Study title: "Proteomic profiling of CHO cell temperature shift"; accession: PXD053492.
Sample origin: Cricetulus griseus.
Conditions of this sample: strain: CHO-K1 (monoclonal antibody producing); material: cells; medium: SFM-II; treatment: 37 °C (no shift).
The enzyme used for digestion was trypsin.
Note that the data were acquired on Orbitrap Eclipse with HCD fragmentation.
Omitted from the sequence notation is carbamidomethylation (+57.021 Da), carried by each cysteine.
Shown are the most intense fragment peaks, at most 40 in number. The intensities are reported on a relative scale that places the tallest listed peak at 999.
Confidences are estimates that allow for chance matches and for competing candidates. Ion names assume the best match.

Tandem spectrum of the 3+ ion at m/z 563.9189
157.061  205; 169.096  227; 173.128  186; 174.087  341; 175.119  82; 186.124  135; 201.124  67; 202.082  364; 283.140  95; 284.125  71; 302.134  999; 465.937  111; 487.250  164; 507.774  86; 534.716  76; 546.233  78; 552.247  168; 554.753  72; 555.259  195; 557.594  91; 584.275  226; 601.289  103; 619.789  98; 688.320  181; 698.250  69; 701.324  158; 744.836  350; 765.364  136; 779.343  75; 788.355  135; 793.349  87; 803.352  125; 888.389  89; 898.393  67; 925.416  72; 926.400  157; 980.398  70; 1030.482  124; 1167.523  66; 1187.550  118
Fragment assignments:
  302.13 y_3 +PAD
  487.25 y_5 +GK
  601.29 y_6 +N
  688.32 y_7 +S
  803.35 y_8 +D
  1030.48 y_11 +GGL
  1167.52 y_12 +H
  584.28 y_12 2+
  619.79 y_13 2+ +A
  701.32 y_14 2+ +Y
  744.84 y_15 2+ +S
  788.36 y_16 2+ +S
  202.08 b_2 +NS
  284.13 y_3-H2O
  779.34 y_16-H2O 2+
  174.09 a_2
  169.10 internal-PA
  186.12 internal-GK
Call: NSSYAHGGLDSNGKPAD, probability 99%
Modified residues: none | Chemical formula: C69H104N22O28 | Mass error: -2.5 ppm | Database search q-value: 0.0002 | Specificity: one end was not made by the enzyme | Order not fixed by the main ion series: G7-L9, G13-K14, P15-D17